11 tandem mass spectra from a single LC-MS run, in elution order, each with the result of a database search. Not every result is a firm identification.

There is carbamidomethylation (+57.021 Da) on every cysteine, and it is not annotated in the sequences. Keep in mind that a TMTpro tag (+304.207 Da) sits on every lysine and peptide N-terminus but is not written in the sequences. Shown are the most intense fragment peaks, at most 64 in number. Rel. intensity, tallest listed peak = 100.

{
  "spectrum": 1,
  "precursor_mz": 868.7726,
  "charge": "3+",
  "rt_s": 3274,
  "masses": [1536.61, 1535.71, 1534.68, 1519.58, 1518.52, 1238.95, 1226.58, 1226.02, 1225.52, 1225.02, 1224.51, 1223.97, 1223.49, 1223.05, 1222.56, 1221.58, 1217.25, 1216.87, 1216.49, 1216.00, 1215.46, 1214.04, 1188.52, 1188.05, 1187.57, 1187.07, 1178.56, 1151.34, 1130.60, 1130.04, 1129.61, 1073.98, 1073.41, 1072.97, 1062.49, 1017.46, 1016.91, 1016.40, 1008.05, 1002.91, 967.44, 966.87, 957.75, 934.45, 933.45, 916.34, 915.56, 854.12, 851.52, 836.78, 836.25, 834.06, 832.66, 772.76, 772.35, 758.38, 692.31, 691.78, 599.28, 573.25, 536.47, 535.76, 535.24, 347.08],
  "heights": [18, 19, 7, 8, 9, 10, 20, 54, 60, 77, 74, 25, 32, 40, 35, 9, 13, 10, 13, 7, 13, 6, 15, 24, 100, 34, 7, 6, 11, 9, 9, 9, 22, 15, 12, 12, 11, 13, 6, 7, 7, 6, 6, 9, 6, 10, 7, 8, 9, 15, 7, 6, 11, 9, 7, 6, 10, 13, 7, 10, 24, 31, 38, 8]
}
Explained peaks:
347.08 y3+
573.25 y5+
933.45 y8+
1221.58 y11+
1535.71 y14+
934.45 y17++
535.24 b4++
599.28 b5++
692.31 b7++
772.76 b8++
836.78 b10++
967.44 b12++
1016.40 b13++
1073.41 b14++
1129.61 b15++
1187.57 b16++
1215.46 b17++
915.56 y8-H2O+
916.34 b11++ or y8-NH3+
1536.61 y14+ isotope
Top hit: KGCDQGQ[+0.9840]CGACTVLIDGR (0.65); alternatively KGCDQGQCGACTVLIDGR picked at isotope +1 (0.15); alternatively KGCDQ[+0.9840]GQCGACTVLIDGR (0.10)
A deamidated peptide is hard to tell from a heavier isotope of the unmodified one.
Protein match: Periplasmic aromatic aldehyde oxidoreductase, iron-sulfur subunit YagT (KY5_0467c, A0A291Q1W6); Location: 43-60; Neutral mass: 2603.296 Da

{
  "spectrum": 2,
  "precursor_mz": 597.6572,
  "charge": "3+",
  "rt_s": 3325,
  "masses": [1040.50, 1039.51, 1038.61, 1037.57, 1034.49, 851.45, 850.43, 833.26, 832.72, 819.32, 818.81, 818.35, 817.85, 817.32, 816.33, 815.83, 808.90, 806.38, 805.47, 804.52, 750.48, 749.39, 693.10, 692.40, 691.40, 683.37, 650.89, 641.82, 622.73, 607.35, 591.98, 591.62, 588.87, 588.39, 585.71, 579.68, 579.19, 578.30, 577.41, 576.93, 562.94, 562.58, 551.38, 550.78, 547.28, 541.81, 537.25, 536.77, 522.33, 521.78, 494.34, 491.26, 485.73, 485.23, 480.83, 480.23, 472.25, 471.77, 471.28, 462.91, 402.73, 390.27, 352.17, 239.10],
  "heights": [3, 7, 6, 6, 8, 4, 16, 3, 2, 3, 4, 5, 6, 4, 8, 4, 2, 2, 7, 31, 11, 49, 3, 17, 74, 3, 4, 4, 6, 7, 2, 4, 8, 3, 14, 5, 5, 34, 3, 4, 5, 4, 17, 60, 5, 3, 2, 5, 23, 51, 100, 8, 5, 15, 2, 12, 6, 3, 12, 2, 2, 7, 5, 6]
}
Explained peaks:
491.26 y5+
578.30 y6+
691.40 y7+
804.52 y8+
402.73 y8++
471.28 y9++
521.78 y10++
547.28 b2+
749.39 b4+
850.43 b5+
494.34 b6++
550.78 b7++
607.35 b8++
650.89 b9++
808.90 b13++
485.23 b6-H2O++
579.19 y6+ isotope
692.40 y7+ isotope
750.48 b4+ isotope
805.47 y8+ isotope
851.45 b5+ isotope
Top hit: LESDTHIISTGSAR (0.99)
Chemical formula: C69[13C]7H128N20[15N]2O27; Bond coverage: 8 of 13; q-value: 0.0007; Protein match: Amidase (KY5_0557, A0A291Q255); Location: 243-256; Neutral mass: 1789.950 Da

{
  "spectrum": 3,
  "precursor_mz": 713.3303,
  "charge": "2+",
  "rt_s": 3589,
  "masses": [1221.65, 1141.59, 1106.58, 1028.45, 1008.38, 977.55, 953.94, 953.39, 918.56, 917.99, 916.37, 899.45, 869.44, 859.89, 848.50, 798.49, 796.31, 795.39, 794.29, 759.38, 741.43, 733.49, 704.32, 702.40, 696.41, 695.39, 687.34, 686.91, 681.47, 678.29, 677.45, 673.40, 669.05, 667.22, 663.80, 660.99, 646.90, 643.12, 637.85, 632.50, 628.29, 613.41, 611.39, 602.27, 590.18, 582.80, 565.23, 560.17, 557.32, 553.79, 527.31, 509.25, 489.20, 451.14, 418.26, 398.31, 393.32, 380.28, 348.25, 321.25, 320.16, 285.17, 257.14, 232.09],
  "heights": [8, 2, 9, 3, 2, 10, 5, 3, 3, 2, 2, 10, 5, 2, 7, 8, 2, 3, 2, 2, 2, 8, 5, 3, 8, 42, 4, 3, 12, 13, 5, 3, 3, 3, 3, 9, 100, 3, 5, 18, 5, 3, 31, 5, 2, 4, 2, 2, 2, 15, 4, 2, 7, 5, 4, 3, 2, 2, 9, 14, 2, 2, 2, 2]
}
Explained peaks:
320.16 y3+
794.29 y7+
1008.38 y9+
418.26 b1+
632.50 b3+
733.49 b4+
848.50 b5+
977.55 b6+
1106.58 b7+
1221.65 b8+
704.32 precursor-H2O++
Top hit: LDVTDEEDAD (0.90)
Chemical formula: C52[13C]7H93N11[15N]2O27; Bond coverage: 7 of 9; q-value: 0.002; Protein match: Uncharacterized protein (KY5_3055c, A0A291Q9C2); Location: 158-167; Neutral mass: 1424.646 Da

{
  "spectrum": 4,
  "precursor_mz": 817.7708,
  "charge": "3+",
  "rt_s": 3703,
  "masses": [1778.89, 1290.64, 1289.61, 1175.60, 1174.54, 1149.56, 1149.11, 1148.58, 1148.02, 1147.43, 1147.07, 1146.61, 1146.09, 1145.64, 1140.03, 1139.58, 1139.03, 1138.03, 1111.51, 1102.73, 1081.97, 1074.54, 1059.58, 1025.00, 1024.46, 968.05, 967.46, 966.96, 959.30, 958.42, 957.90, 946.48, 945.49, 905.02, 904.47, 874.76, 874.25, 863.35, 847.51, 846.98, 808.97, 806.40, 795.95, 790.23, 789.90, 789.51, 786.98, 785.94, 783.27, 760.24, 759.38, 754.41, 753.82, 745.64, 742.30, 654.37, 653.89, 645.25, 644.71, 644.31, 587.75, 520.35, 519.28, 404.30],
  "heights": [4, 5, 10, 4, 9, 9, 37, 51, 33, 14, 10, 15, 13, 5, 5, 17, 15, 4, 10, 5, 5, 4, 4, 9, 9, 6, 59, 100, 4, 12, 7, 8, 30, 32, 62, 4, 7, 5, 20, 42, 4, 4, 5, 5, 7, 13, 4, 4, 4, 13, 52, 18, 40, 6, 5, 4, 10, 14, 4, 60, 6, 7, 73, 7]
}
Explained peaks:
644.31 y6+
759.38 y7+
874.25 y8+
653.89 y9++
753.82 y11++
966.96 y15++
1024.46 y16++
404.30 b1+
519.28 b2+
945.49 b6+
1145.64 b8+
789.51 b9++
846.98 b10++
904.47 b11++
1081.97 b15++
1139.58 b16++
742.30 y7-NH3+
1289.61 y9-NH3+
958.42 y15-NH3++ or y15-H2O++
520.35 b2+ isotope
760.24 y7+ isotope
946.48 b6+ isotope
1290.64 y9-NH3+ isotope
Top hit: VDPLTDAEKN[+0.9840]DGALNNR (0.99)
Chemical formula: C91[13C]14H173N25[15N]4O37; Bond coverage: 9 of 16; Protein match: Putative carboxypeptidase (KY5_7109, A0A291QKS6); Location: 284-300; Neutral mass: 2450.291 Da

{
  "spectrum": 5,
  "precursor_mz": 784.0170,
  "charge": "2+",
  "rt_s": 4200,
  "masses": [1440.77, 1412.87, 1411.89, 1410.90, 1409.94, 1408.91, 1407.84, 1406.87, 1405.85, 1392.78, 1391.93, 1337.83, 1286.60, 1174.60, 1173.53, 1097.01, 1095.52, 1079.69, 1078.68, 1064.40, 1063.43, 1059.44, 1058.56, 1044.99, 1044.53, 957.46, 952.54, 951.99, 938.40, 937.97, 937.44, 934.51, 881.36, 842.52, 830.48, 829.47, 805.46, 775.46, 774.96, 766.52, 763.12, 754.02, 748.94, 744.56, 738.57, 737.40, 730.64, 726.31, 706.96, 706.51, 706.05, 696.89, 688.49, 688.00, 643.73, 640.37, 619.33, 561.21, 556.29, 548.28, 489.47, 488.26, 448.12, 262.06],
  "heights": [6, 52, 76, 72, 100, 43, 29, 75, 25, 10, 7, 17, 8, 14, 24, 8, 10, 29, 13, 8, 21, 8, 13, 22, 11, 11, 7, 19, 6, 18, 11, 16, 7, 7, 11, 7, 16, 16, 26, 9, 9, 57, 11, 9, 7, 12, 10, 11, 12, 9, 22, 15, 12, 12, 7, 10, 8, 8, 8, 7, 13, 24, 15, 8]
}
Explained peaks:
488.26 y4+
730.64 y6+
829.47 y7+
737.40 b1+
1078.68 b4+
1391.93 b7+
738.57 b1+ isotope
Top hit: KVLELSLR picked at isotope +1 (0.60); alternatively other (0.40)
Neutral mass: 1566.019 Da (M+1 peak)

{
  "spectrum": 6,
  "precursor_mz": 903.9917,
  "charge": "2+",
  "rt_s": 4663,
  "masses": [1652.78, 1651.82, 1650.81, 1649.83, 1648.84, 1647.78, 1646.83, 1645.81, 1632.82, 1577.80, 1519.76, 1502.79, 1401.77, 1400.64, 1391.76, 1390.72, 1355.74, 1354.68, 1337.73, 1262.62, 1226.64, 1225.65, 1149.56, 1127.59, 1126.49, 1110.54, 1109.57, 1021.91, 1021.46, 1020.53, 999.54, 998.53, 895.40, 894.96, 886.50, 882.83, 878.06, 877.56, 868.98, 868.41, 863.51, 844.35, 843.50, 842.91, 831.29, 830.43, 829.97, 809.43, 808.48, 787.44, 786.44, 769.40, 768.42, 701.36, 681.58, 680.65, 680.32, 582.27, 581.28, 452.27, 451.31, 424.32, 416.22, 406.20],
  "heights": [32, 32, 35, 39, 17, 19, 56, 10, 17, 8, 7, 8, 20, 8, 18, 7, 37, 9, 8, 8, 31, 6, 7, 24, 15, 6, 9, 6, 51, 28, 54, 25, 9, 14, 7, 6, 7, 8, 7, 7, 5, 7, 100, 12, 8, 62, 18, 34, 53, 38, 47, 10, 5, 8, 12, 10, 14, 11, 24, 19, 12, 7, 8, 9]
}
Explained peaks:
416.22 y3+
787.44 y6+
999.54 y8+
1127.59 y9+
1226.64 y10+
1355.74 y11+
452.27 b1+
581.28 b2+
680.32 b3+
808.48 b4+
1020.53 b6+
1149.56 b7+
1262.62 b8+
1391.76 b9+
1519.76 b10+
1632.82 b11+
769.40 y6-H2O+
1109.57 y9-H2O+
1337.73 y11-H2O+
1502.79 b10-NH3+
424.32 a1+
877.56 a5+
894.96 precursor-H2O++
582.27 b2+ isotope
809.43 b4+ isotope
Top hit: FEVQPDQ[+0.9840]LEQLR (0.60); alternatively FEVQ[+0.9840]PDQLEQLR (0.30)
Protein match: CYTH domain-containing protein (KY5_7623c, A0A291QLR2); Location: 9-20; Neutral mass: 1805.969 Da

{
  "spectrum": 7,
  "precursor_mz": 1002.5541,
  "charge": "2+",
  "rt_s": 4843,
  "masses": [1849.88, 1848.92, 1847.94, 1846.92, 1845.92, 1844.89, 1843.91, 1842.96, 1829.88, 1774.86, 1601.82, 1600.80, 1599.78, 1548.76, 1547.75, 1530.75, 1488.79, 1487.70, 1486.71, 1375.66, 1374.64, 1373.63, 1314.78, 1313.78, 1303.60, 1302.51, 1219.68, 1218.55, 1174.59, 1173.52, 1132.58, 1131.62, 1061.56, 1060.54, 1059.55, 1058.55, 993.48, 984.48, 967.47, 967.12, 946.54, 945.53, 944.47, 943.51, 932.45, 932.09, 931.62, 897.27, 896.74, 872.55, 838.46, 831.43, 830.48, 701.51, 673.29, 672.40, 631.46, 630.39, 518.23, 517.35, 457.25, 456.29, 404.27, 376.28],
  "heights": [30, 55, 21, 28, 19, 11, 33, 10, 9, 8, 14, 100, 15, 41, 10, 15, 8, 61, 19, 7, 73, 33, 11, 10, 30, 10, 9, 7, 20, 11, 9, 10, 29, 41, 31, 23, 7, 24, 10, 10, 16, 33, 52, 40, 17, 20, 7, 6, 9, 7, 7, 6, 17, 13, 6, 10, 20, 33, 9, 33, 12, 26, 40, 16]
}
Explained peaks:
456.29 y4+
672.40 y6+
872.55 y8+
943.51 y9+
1058.55 y10+
1173.52 y11+
1302.51 y12+
1373.63 y13+
1486.71 y14+
1599.78 y15+
404.27 b1+
517.35 b2+
630.39 b3+
701.51 b4+
830.48 b5+
1060.54 b7+
1131.62 b8+
1218.55 b9+
1547.75 b12+
1313.78 b10-H2O+
376.28 a1+
518.23 b2+ isotope
831.43 b5+ isotope
1061.56 b7+ isotope
1132.58 b8+ isotope
Top hit: VLLAEDDASISEPLAR picked at isotope +1 (0.99)
Chemical formula: C81[13C]7H148N20[15N]2O30; Bond coverage: 11 of 15; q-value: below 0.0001; Neutral mass: 2003.094 Da (M+1 peak)

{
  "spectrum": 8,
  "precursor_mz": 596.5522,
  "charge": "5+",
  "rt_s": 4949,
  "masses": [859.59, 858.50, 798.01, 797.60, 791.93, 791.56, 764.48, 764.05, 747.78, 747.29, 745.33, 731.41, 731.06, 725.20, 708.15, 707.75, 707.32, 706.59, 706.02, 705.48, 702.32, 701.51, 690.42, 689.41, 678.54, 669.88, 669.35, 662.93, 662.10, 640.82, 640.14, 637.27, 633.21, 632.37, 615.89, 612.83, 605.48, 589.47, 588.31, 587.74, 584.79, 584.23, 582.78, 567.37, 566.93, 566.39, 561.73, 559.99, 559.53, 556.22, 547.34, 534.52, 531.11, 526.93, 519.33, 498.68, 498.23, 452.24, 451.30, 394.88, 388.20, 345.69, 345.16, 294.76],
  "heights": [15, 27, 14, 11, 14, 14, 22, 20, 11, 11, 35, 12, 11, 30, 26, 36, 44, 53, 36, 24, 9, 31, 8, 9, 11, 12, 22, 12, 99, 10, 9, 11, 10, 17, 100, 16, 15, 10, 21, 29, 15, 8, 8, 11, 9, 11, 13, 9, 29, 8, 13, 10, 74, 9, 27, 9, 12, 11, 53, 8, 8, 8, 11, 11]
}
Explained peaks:
451.30 y1+
588.31 y2+
689.41 y3+
394.88 y4++
519.33 b2+
632.37 b3+
858.50 b5+
526.93 b7++
584.23 b8++
707.32 b14+++ or y14+++
745.33 y15+++ or b4+
452.24 y1+ isotope
589.47 y2+ isotope
Top hit: VDILLHGDKVDAFSAVTHK picked at isotope +1 (0.99)
Chemical formula: C117[13C]21H224N28[15N]6O37; Bond coverage: 9 of 18; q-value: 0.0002; Protein match: Elongation factor 4 (lepA, A0A291Q854); Location: 502-520; Neutral mass: 2977.725 Da (M+1 peak)

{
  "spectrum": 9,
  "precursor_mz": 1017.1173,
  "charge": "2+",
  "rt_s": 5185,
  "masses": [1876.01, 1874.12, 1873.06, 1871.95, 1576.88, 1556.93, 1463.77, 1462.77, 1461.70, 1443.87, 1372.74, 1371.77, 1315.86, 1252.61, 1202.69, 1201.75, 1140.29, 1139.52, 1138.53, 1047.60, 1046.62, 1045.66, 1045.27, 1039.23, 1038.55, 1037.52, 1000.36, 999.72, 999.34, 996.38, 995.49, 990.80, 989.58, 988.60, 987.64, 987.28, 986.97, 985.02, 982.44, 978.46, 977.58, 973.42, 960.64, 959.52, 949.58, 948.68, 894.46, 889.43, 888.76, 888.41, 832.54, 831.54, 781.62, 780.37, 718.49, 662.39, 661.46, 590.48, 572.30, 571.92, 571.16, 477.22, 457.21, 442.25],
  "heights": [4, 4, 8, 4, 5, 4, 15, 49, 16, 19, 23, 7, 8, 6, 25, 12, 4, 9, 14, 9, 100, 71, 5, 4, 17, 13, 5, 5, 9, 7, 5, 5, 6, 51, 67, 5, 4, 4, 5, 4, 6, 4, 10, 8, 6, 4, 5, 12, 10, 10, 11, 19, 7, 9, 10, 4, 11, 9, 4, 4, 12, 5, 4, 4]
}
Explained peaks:
457.21 y4+
780.37 y7+
948.68 y9+
1045.66 y10+
1201.75 y12+
1371.77 y14+
477.22 b2+
590.48 b3+
661.46 b4+
718.49 b5+
831.54 b6+
888.76 b7+
987.64 b8+
1462.77 b13+
959.52 a8+
662.39 b4+ isotope
832.54 b6+ isotope
988.60 b8+ isotope
1463.77 b13+ isotope
Top hit: TALAGIGVPPAPILPGQR picked at isotope +1 (0.70); alternatively TALAGIGVPPAPILPGQ[+0.9840]R (0.25)
A deamidated peptide is hard to tell from a heavier isotope of the unmodified one.
Protein match: 4'-phosphopantetheinyl transferase entD (KY5_0438, A0A291Q1T9); Location: 62-79; Neutral mass: 2032.220 Da (M+1 peak)

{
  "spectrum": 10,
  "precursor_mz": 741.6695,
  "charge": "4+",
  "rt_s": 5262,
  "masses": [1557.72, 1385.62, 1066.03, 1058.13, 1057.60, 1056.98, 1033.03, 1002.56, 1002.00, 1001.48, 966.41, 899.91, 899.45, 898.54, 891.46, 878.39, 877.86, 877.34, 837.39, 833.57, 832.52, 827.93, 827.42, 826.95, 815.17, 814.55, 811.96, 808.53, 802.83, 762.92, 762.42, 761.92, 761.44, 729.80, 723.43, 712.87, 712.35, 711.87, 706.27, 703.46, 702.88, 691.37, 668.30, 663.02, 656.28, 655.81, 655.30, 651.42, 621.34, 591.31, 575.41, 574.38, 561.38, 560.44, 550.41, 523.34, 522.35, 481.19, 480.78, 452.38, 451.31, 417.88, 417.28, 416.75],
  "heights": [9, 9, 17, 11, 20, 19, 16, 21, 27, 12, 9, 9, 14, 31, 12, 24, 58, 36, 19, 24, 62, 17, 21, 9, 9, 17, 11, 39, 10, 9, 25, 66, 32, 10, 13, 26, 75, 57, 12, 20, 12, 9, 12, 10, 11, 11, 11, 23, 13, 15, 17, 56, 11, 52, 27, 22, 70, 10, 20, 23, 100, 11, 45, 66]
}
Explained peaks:
451.31 y1+
522.35 y2+
621.34 y3+
832.52 y5+
416.75 y5++
480.78 y6++
761.92 y11++
811.96 y12++
891.46 y14++
1033.03 y17++
574.38 b3+
898.54 b6+
826.95 b14++
1002.00 b17++
1066.03 b18++
814.55 y5-H2O+
711.87 b12-H2O++ or y10++
452.38 y1+ isotope
523.34 y2+ isotope
575.41 b3+ isotope
833.57 y5+ isotope
899.45 b6+ isotope
Top hit: LGVPLNPDAGTTVIDYAQPNVAK picked at isotope +2 (0.95)
Chemical formula: C121[13C]14H219N29[15N]4O40; Bond coverage: 11 of 22; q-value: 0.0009; Protein match: Arginine--tRNA ligase (argS, A0A291QCZ5); Location: 108-130; Neutral mass: 2962.649 Da (M+2 peak)

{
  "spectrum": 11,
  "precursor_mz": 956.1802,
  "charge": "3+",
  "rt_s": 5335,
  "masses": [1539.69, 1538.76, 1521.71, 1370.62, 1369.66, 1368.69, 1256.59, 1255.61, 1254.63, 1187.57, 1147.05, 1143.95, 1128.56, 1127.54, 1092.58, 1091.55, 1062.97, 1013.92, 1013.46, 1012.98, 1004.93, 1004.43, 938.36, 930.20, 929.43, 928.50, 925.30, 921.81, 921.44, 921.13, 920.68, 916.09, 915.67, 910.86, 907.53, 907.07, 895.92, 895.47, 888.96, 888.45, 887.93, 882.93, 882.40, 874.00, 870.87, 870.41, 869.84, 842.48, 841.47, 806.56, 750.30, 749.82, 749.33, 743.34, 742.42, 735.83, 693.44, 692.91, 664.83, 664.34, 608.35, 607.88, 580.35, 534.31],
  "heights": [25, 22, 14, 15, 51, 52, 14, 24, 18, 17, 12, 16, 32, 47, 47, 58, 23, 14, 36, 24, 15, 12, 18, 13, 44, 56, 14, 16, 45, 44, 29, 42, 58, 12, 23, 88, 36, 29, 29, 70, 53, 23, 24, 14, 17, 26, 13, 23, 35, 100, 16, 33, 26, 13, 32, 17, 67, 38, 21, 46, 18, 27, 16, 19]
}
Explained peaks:
841.47 y9+
928.50 y10+
1091.55 y11+
1254.63 y12+
1368.69 y13+
1538.76 y15+
1062.97 y20++
742.42 b4+
534.31 b7++
607.88 b8++
664.34 b9++
692.91 b10++
749.33 b11++
806.56 b12++
888.45 b13++
1013.46 b15++
1147.05 b18++
1521.71 y15-NH3+
1187.57 b19-NH3++ or b19-H2O++
743.34 b4+ isotope
842.48 y9+ isotope
1092.58 y11+ isotope
1369.66 y13+ isotope
1539.69 y15+ isotope
Top hit: TAHQPIDFLGINYYSPAVVSAAAR picked at isotope +1 (0.99)
Chemical formula: C125[13C]7H202N32[15N]2O37; Bond coverage: 11 of 23; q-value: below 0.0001; Protein match: beta-glucosidase (KY5_2943, A0A291Q8A7); Location: 296-319; Neutral mass: 2865.519 Da (M+1 peak)

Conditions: Organism(s): Streptomyces formicae. Sample details: material: whole-cell biomass; medium: SFM agar; time: 5 days growth. enzyme=trypsin. Tandem mass spectra were obtained on Orbitrap Eclipse by means of CID fragmentation. Fragment tolerance: 0.5 m/z.